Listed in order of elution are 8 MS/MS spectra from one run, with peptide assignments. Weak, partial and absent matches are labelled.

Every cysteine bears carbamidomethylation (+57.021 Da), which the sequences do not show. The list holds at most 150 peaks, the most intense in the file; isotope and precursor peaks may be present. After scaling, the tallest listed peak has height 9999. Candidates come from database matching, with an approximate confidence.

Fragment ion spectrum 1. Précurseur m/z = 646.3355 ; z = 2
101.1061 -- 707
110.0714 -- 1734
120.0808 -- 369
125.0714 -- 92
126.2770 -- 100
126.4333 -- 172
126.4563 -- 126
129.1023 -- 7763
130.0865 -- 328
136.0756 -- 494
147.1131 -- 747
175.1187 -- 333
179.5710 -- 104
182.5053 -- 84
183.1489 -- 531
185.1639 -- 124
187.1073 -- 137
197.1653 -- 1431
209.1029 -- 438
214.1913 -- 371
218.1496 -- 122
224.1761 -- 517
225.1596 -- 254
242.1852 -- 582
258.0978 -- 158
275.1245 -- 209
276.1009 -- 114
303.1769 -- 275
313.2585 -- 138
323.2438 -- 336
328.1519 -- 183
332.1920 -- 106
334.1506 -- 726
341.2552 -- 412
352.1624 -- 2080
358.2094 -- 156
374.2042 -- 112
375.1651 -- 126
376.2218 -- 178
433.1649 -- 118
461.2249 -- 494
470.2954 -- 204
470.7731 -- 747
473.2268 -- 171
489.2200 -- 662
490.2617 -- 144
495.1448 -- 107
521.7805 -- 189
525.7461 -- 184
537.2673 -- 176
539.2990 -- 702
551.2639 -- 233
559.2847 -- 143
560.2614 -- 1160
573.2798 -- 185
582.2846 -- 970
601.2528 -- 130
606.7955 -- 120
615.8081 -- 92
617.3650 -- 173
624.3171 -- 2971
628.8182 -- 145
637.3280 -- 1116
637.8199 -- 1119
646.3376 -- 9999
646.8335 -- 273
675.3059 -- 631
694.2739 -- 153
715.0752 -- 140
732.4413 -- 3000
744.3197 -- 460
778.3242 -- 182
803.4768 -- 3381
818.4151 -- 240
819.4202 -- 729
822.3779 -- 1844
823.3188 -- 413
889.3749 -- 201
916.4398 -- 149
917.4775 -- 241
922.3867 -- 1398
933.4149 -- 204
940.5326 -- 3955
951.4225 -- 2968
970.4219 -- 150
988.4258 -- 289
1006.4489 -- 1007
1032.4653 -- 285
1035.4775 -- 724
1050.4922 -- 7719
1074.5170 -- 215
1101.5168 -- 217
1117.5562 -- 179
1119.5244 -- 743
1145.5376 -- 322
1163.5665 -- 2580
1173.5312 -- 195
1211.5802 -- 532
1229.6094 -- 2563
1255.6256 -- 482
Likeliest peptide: unidentified
Precursor neutral mass: 1290.656 Da

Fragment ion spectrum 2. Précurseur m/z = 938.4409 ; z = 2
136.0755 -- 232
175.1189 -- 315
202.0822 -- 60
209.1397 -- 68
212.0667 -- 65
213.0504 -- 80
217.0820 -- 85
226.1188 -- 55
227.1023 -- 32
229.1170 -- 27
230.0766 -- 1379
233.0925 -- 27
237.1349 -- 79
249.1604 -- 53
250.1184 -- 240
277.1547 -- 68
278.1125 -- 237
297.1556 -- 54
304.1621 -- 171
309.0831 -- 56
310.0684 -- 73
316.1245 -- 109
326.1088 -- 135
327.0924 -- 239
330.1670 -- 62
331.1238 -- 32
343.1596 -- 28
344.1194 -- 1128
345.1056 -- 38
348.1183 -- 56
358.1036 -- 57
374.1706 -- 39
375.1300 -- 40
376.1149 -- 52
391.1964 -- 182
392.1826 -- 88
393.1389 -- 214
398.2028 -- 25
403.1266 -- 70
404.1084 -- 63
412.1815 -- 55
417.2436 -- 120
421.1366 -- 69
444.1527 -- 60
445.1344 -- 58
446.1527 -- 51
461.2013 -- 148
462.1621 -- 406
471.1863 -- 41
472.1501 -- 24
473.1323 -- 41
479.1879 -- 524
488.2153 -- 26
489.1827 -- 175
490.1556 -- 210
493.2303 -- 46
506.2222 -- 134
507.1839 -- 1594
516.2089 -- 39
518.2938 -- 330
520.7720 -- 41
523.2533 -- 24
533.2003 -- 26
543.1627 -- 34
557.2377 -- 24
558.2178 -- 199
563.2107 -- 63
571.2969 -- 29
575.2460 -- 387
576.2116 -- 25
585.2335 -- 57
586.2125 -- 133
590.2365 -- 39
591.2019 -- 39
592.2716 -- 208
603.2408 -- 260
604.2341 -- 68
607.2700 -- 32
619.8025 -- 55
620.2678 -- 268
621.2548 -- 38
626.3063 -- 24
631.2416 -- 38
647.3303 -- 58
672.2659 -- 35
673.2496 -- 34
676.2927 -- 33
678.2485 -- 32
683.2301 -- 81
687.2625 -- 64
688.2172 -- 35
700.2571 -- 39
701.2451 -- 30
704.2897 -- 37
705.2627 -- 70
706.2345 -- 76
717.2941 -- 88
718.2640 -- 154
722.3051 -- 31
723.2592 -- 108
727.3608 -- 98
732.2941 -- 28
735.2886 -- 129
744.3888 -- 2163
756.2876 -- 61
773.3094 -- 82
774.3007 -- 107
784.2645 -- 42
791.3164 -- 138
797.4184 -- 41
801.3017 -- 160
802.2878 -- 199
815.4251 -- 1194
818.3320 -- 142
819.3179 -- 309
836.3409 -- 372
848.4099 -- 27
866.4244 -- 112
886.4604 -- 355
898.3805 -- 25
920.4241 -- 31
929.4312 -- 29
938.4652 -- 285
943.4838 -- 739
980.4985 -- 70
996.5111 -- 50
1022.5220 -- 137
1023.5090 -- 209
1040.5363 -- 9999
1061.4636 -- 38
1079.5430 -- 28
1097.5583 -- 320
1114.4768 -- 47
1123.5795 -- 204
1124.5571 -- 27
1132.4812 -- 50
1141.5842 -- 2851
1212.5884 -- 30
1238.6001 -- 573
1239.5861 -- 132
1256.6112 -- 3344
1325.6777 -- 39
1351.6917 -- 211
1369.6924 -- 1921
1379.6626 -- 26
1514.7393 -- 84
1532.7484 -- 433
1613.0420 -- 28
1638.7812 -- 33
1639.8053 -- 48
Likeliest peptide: NDNYLDTPGAAPETIER
P(correct): 99%
Close rivals: none found
Modifications: none
From protein: Rab GDP dissociation inhibitor (SMACR_01701, A0A8S9A132)
Precursor neutral mass: 1874.867 Da
Peaks accounted for: 136.0755 [imm Y] | 175.1189 [y(1)] | 202.0822 [a(2)] | 212.0667 [b(2)-H2O] | 213.0504 [b(2)-NH3] | 217.0820 [int(DT)] | 226.1188 [int(PGA)] | 227.1023 [int(PE)] | 229.1170 [int(LD)] | 230.0766 [b(2)] | 249.1604 [int(YL-CO)] | 250.1184 [int(NY-CO)] | 277.1547 [int(YL)] | 278.1125 [int(NY)] | 297.1556 [int(PGAA)] | 304.1621 [y(2)] | 316.1245 [a(3)] | 326.1088 [b(3)-H2O] | 327.0924 [b(3)-NH3] | 330.1670 [int(LDT)] | 344.1194 [b(3)] | 391.1964 [int(NYL)] | 392.1826 [int(YLD)] | 393.1389 [int(DNY)] | 417.2436 [y(3)] | 479.1879 [a(4)] | 490.1556 [b(4)-NH3] | 493.2303 [int(YLDT)] | 506.2222 [int(DNYL)] | 507.1839 [b(4)] | 518.2938 [y(4)] | 520.7720 [y(10)^2] | 523.2533 [int(PGAAPE)] | 571.2969 [y(11)^2] | 592.2716 [a(5)] | 603.2408 [b(5)-NH3] | 619.8025 [y(12)-H2O^2] | 620.2678 [b(5)] | 647.3303 [y(5)] | 718.2640 [b(6)-NH3] | 727.3608 [y(6)-NH3] | 735.2886 [b(6)] | 744.3888 [y(6)] | 797.4184 [y(7)-H2O] | 815.4251 [y(7)] | 818.3320 [b(7)-H2O] | 819.3179 [b(7)-NH3] | 836.3409 [b(7)] | 886.4604 [y(8)] | 929.4312 [parent-H2O^2] | 943.4838 [y(9)] | 1022.5220 [y(10)-H2O] | 1023.5090 [y(10)-NH3] | 1040.5363 [y(10)] | 1114.4768 [b(11)-H2O] | 1123.5795 [y(11)-H2O] | 1124.5571 [y(11)-NH3] | 1132.4812 [b(11)] | 1141.5842 [y(11)] | 1238.6001 [y(12)-H2O] | 1239.5861 [y(12)-NH3] | 1256.6112 [y(12)] | 1351.6917 [y(13)-H2O] | 1369.6924 [y(13)] | 1514.7393 [y(14)-H2O] | 1532.7484 [y(14)]

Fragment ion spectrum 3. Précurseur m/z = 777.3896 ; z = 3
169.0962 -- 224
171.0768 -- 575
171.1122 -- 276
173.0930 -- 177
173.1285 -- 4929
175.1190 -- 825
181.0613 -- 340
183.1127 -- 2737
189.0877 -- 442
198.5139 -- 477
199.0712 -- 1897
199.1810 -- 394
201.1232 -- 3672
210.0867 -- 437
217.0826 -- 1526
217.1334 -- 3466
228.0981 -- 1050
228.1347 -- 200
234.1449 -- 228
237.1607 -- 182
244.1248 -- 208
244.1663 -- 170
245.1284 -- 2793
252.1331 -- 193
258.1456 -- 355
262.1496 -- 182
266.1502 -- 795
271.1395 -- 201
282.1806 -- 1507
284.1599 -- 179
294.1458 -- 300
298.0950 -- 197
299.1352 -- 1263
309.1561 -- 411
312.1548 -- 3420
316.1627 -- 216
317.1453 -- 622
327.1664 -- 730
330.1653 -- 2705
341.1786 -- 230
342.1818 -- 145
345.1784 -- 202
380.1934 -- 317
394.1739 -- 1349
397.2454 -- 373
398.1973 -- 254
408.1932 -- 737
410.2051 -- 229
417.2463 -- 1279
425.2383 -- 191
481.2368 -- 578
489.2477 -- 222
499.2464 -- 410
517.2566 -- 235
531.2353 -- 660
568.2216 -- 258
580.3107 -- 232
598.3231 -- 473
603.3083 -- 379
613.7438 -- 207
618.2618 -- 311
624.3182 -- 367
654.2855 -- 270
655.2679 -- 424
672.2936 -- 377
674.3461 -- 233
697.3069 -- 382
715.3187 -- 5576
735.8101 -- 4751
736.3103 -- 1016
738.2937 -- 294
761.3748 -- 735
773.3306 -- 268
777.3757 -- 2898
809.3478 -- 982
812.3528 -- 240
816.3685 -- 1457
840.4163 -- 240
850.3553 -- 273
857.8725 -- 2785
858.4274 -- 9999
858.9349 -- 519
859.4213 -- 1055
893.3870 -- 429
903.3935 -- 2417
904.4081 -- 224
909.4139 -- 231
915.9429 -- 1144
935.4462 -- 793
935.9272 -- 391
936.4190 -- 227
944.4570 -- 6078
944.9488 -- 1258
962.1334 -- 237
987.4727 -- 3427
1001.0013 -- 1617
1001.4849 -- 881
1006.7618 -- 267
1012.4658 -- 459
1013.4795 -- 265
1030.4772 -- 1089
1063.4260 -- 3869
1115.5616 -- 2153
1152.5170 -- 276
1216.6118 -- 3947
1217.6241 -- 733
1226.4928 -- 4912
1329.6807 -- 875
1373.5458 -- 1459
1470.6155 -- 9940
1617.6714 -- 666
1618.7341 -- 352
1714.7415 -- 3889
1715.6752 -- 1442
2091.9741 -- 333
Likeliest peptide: ESLLGN(deam)GTNNITKEPSAADLER
P(correct): 80%
Close rivals: ESLLGNGTN(deam)NITKEPSAADLER (confidence 10%); ESLLGNGTNN(deam)ITKEPSAADLER (confidence 5%)
From protein: M protein, serotype 2.1 (SMACR_05516, A0A8S8ZTS9)
Precursor neutral mass: 2329.147 Da
Peaks accounted for under the best match: 175.1190 [y(1)] | 189.0877 [a(2)] | 199.0712 [b(2)-H2O] | 217.0826 [b(2)] | 312.1548 [b(3)-H2O] | 327.1664 [int(PSAA)] | 330.1653 [b(3)] | 417.2463 [y(3)] | 425.2383 [b(4)-H2O] | 603.3083 [y(5)] | 674.3461 [y(6)] | 761.3748 [y(7)] | 840.4163 [y(8)-H2O] | 858.4274 [y(8)] | 915.9429 [y(17)^2] | 935.4462 [y(18)-H2O^2] | 935.9272 [y(18)-NH3^2] | 944.4570 [y(18)^2] | 987.4727 [y(9)] | 1001.0013 [y(19)^2] | 1115.5616 [y(10)] | 1216.6118 [y(11)] | 1217.6241 [y(11) iso1] | 1329.6807 [y(12)]

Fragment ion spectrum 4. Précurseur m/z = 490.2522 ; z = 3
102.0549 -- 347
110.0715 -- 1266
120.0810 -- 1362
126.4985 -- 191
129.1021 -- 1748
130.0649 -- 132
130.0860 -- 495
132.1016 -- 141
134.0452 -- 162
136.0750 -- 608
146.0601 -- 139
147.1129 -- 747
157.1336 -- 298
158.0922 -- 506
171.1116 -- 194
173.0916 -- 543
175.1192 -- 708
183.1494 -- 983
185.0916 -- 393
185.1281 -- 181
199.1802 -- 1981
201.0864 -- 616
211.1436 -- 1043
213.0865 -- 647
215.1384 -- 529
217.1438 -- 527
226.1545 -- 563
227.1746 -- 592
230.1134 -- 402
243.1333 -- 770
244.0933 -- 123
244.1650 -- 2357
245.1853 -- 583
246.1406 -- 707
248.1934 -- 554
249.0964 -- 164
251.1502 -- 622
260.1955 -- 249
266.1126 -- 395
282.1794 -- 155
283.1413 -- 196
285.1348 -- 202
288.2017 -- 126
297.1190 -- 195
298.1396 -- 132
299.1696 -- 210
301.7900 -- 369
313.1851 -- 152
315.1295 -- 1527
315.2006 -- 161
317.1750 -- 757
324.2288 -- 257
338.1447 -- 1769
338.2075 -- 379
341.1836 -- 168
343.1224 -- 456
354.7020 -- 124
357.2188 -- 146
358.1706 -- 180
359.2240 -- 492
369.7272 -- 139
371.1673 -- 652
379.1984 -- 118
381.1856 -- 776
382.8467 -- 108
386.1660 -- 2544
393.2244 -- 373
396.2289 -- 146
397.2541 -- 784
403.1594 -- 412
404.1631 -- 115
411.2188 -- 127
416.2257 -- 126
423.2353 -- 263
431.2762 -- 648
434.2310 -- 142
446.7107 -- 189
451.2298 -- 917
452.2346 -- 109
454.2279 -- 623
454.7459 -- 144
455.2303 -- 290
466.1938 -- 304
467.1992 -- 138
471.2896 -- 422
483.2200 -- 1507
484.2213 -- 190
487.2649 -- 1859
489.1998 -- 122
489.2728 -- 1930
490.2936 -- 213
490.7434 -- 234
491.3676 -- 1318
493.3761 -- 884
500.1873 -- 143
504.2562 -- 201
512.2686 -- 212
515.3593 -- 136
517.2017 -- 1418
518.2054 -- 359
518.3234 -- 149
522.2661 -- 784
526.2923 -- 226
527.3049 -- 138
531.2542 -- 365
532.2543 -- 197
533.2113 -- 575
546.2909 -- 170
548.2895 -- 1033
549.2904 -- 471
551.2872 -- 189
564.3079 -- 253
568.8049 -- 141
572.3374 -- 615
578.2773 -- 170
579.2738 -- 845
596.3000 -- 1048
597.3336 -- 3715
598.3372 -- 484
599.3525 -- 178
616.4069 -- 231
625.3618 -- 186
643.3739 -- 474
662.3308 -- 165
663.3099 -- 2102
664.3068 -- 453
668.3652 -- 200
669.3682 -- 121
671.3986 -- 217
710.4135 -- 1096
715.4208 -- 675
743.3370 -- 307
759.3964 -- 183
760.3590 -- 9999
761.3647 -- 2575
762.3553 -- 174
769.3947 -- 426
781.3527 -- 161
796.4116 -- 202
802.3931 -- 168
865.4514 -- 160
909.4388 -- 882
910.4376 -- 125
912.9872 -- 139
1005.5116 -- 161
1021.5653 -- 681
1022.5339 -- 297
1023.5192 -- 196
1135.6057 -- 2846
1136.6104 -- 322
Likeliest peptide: AENAPIIPDW(kyn)NPK
P(correct): 90%
Close rivals: none found
Modifications: oxidation to kynurenine on W10
From protein: Uncharacterized protein (SMACR_01839, A0A8S9A0M4)
Precursor neutral mass: 1467.735 Da
Peaks accounted for: 102.0549 [imm E] | 129.1021 [y(1)-H2O] | 130.0860 [y(1)-NH3] | 147.1129 [y(1)] | 173.0916 [a(2)] | 201.0864 [b(2)] | 226.1545 [y(2)-H2O] | 244.1650 [y(2)] | 282.1794 [int(API)] | 283.1413 [int(NAP)] | 297.1190 [b(3)-H2O] | 315.1295 [b(3)] | 324.2288 [int(PII)] | 341.1836 [y(3)-NH3] | 358.1706 [a(4)] | 386.1660 [b(4)] | 403.1594 [int(PDW(kyn))] | 404.1631 [int(PDW(kyn)) iso1] | 466.1938 [b(5)-NH3] | 467.1992 [b(5)-NH3 iso1] | 483.2200 [b(5)] | 484.2213 [b(5) iso1] | 517.2017 [int(PDW(kyn)N)] | 518.2054 [int(PDW(kyn)N) iso1] | 531.2542 [y(4)-NH3] | 532.2543 [y(4)-NH3 iso1] | 548.2895 [y(4)] | 549.2904 [y(4) iso1] | 568.8049 [y(10)-H2O^2] | 579.2738 [b(6)-NH3] | 596.3000 [b(6)] | 663.3099 [y(5)] | 743.3370 [y(6)-NH3] | 760.3590 [y(6)] | 761.3647 [y(6) iso1]

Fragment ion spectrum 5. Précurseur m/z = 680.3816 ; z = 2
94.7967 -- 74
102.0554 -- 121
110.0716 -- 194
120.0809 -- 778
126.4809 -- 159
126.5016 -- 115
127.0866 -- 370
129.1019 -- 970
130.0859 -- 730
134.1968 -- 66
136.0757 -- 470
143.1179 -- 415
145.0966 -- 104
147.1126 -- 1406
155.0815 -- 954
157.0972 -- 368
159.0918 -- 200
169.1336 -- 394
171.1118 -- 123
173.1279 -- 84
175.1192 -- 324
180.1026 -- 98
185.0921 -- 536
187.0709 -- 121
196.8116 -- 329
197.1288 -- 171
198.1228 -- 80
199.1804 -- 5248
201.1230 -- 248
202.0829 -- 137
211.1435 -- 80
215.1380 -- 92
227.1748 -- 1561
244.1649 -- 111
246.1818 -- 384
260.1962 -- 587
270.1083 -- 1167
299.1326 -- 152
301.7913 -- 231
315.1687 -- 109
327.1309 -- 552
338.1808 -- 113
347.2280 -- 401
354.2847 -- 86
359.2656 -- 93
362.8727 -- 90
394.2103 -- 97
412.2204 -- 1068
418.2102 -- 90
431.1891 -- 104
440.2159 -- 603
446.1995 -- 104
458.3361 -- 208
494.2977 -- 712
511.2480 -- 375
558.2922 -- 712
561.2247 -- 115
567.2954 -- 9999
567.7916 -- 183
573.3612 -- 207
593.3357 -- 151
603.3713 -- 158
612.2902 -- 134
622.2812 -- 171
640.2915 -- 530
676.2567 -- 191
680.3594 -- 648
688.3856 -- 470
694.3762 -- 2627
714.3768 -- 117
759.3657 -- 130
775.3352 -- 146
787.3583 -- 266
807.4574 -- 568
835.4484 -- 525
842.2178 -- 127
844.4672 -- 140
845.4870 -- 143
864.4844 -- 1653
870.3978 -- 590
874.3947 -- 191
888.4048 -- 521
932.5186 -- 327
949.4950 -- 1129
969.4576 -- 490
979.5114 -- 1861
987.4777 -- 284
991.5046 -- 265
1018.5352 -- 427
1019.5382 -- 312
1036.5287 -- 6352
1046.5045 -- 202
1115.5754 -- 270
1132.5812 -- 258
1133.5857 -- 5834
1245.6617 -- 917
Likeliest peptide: ILPGN(deam)GLAEFTVK
P(correct): 99%
Close rivals: none found
Modifications: deamidation on N5
From protein: DNA-directed RNA polymerase subunit (SMACR_04320, A0A8S9A1U9)
Precursor neutral mass: 1358.749 Da
Peaks accounted for: 102.0554 [imm E] | 120.0809 [imm F] | 127.0866 [int(PG-CO)] | 129.1019 [y(1)-H2O] | 130.0859 [y(1)-NH3] | 143.1179 [int(GL-CO)] | 147.1126 [y(1)] | 155.0815 [int(PG)] | 171.1118 [int(GL)] | 173.1279 [int(TV-CO)] | 199.1804 [a(2)] | 201.1230 [int(TV)] | 211.1435 [int(LP)] | 227.1748 [b(2)] | 246.1818 [y(2)] | 270.1083 [int(PGN(deam))] | 327.1309 [int(PGN(deam)G)] | 347.2280 [y(3)] | 440.2159 [int(PGN(deam)GL)] | 494.2977 [y(4)] | 511.2480 [int(PGN(deam)GLA)] | 558.2922 [y(11)-H2O^2] | 567.2954 [y(11)^2] | 567.7916 [y(11)^2 iso1] | 694.3762 [y(6)] | 807.4574 [y(7)] | 864.4844 [y(8)] | 979.5114 [y(9)] | 1036.5287 [y(10)] | 1115.5754 [y(11)-H2O] | 1133.5857 [y(11)]

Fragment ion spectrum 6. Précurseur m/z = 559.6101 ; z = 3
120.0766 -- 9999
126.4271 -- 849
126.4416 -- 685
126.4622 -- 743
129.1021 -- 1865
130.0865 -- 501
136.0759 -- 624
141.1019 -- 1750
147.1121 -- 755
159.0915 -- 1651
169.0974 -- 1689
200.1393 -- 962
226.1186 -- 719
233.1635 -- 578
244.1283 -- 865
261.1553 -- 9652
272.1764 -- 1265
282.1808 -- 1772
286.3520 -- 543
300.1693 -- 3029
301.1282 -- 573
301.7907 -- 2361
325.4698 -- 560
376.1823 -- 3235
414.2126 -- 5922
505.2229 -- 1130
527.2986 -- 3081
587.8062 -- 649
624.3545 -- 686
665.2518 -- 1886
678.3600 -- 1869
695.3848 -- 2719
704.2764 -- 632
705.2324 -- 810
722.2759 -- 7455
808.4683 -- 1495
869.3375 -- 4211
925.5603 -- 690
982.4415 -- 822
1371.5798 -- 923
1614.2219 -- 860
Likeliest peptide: LWNLPALFGCEN(deam)NK
P(correct): 98%
Close rivals: none found
Modifications: deamidation on N12
From protein: Pyruvate dehydrogenase E1 component subunit alpha, mitochondrial (SMACR_05316, A0A8S8ZWJ1)
Precursor neutral mass: 1675.808 Da
Peaks accounted for: 129.1021 [y(1)-H2O] | 130.0865 [y(1)-NH3] | 141.1019 [int(PA-CO)] | 147.1121 [y(1)] | 159.0915 [imm W] | 169.0974 [int(PA)] | 244.1283 [y(2)-NH3] | 261.1553 [y(2)] | 272.1764 [a(2)] | 282.1808 [int(LPA)] | 300.1693 [b(2)] | 301.1282 [int(WN)] | 376.1823 [y(3)] | 414.2126 [b(3)] | 505.2229 [y(4)] | 527.2986 [b(4)] | 624.3545 [b(5)] | 665.2518 [y(5)] | 678.3600 [b(6)-NH3] | 695.3848 [b(6)] | 722.2759 [y(6)] | 808.4683 [b(7)] | 869.3375 [y(7)]

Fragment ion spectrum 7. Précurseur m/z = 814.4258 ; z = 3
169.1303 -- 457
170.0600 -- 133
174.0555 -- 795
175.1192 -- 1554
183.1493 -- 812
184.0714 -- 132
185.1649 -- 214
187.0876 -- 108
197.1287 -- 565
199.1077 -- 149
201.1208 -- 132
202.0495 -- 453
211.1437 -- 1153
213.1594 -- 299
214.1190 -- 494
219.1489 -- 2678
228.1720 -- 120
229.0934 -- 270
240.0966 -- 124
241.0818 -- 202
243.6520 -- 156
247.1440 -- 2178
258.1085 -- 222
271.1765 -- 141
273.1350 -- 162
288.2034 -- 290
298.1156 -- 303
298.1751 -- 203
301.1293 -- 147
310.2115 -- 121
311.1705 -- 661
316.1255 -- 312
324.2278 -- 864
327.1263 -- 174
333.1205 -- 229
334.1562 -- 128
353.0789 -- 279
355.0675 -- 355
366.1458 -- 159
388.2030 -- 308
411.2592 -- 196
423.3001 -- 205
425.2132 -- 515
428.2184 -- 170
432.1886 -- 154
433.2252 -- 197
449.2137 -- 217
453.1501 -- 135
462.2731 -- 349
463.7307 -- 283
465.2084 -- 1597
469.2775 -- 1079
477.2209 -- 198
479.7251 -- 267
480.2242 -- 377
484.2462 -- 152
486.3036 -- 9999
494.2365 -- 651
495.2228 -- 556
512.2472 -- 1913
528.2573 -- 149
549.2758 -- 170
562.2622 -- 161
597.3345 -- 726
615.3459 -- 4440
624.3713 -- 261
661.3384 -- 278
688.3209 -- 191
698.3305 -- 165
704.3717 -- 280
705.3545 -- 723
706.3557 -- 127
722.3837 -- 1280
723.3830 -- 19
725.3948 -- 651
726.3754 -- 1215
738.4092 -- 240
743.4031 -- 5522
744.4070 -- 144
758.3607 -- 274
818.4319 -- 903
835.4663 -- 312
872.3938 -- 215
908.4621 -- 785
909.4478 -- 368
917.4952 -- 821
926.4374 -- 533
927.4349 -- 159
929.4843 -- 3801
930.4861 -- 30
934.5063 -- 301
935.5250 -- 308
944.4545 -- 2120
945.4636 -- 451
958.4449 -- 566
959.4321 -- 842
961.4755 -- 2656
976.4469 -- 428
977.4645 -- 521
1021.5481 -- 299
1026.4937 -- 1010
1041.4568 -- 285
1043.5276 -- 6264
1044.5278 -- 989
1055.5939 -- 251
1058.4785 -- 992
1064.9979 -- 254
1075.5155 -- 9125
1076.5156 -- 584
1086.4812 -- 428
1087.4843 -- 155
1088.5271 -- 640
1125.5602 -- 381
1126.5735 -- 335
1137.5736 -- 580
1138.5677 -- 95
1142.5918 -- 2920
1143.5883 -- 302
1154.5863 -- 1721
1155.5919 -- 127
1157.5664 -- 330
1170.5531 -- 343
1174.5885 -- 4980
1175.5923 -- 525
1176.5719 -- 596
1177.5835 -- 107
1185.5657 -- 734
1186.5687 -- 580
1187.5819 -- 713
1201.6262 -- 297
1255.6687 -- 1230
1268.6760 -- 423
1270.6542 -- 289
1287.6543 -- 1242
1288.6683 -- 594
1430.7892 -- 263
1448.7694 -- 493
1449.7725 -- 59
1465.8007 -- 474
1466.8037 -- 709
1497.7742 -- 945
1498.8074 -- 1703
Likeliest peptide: VFW(diox)PVNNSPLLVNWQEPTLR
P(correct): 85%
Close rivals: none found
Modifications: dioxidation on W3
From protein: laccase (SMACR_08663, A0A8S8ZMV0)
Precursor neutral mass: 2440.256 Da
Peaks accounted for: 175.1192 [y(1)] | 183.1493 [int(PL-CO)] | 185.1649 [int(LV-CO)] | 197.1287 [int(PV)] | 199.1077 [int(PT)] | 211.1437 [int(PL)] | 213.1594 [int(LV)] | 214.1190 [int(VN)] | 219.1489 [a(2)] | 229.0934 [int(NN)] | 240.0966 [int(QE-H2O)] | 243.6520 [y(4)^2] | 247.1440 [b(2)] | 258.1085 [int(QE)] | 271.1765 [y(2)-NH3] | 273.1350 [int(NW-CO)] | 288.2034 [y(2)] | 298.1156 [int(NNS-H2O)] | 298.1751 [int(SPL)] | 301.1293 [int(NW)] | 311.1705 [int(PVN)] | 316.1255 [int(NNS)] | 324.2278 [int(PLL)] | 366.1458 [int(FW(diox))] | 411.2592 [int(SPLL)] | 425.2132 [int(PVNN)] | 465.2084 [b(3)] | 469.2775 [y(4)-NH3] | 486.3036 [y(4)] | 512.2472 [int(PVNNS)] | 528.2573 [int(VNWQ)] | 562.2622 [b(4)] | 597.3345 [y(5)-H2O] | 615.3459 [y(5)] | 661.3384 [b(5)] | 725.3948 [y(6)-H2O] | 726.3754 [y(6)-NH3] | 743.4031 [y(6)] | 744.4070 [y(6) iso1] | 872.3938 [b(7)-NH3] | 929.4843 [y(7)] | 930.4861 [y(7) iso1] | 958.4449 [b(8)-H2O] | 959.4321 [b(8)-NH3] | 976.4469 [b(8)] | 1026.4937 [y(8)-NH3] | 1043.5276 [y(8)] | 1044.5278 [y(8) iso1] | 1125.5602 [y(9)-NH3] | 1126.5735 [y(9)-NH3 iso1] | 1142.5918 [y(9)] | 1143.5883 [y(9) iso1] | 1255.6687 [y(10)] | 1465.8007 [y(12)] | 1466.8037 [y(12) iso1]

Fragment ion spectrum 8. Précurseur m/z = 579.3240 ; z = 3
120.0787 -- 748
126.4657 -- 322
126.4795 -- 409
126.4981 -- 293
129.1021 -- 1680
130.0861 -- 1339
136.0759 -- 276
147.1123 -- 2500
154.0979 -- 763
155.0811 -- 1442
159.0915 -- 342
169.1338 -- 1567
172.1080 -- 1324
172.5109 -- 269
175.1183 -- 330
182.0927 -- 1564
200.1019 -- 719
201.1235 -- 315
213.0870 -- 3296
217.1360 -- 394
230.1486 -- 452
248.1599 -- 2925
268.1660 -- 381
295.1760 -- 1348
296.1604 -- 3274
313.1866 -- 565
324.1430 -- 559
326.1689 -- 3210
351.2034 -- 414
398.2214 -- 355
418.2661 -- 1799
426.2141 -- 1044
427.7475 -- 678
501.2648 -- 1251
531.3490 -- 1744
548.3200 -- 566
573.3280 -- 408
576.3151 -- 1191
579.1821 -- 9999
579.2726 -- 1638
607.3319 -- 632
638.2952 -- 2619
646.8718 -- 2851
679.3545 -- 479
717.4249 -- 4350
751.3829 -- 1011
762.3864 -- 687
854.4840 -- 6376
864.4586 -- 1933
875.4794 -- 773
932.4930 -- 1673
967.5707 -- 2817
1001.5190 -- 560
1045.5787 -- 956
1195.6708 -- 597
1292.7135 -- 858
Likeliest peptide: QALMPDILHWLGITK
P(correct): 99%
Close rivals: none found
Modifications: none
From protein: GTP cyclohydrolase II (SMACR_07018, A0A8S8ZCW7)
Precursor neutral mass: 1734.950 Da
Peaks accounted for: 129.1021 [y(1)-H2O] | 130.0861 [y(1)-NH3] | 147.1123 [y(1)] | 159.0915 [imm W] | 172.1080 [a(2)] | 182.0927 [b(2)-H2O] | 200.1019 [b(2)] | 201.1235 [y(4)-NH3^2] | 213.0870 [int(PD)] | 230.1486 [y(2)-H2O] | 248.1599 [y(2)] | 295.1760 [b(3)-H2O] | 296.1604 [b(3)-NH3] | 313.1866 [b(3)] | 324.1430 [int(HW)] | 326.1689 [int(PDI)] | 418.2661 [y(4)] | 426.2141 [b(4)-H2O] | 427.7475 [y(7)^2] | 501.2648 [b(9)-H2O^2] | 531.3490 [y(5)] | 573.3280 [parent-H2O^3] | 576.3151 [int(PDILH)] | 638.2952 [b(6)-H2O] | 646.8718 [y(11)^2] | 679.3545 [b(12)-H2O^2] | 717.4249 [y(6)] | 751.3829 [b(7)-H2O] | 762.3864 [int(PDILHW)] | 854.4840 [y(7)] | 864.4586 [b(8)-H2O] | 967.5707 [y(8)] | 1001.5190 [b(9)-H2O] | 1195.6708 [y(10)] | 1292.7135 [y(11)]

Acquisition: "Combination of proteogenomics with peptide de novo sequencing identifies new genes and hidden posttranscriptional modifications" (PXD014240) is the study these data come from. Sample: Sordaria macrospora. Recorded for this sample: strain: R19027 (wild type); genotype: wild type; genome: PRJNA391581; material: mycelium; time: 7 days; medium: BMM liquid medium; method: trypsin digestion, pH 8. The protease here was trypsin.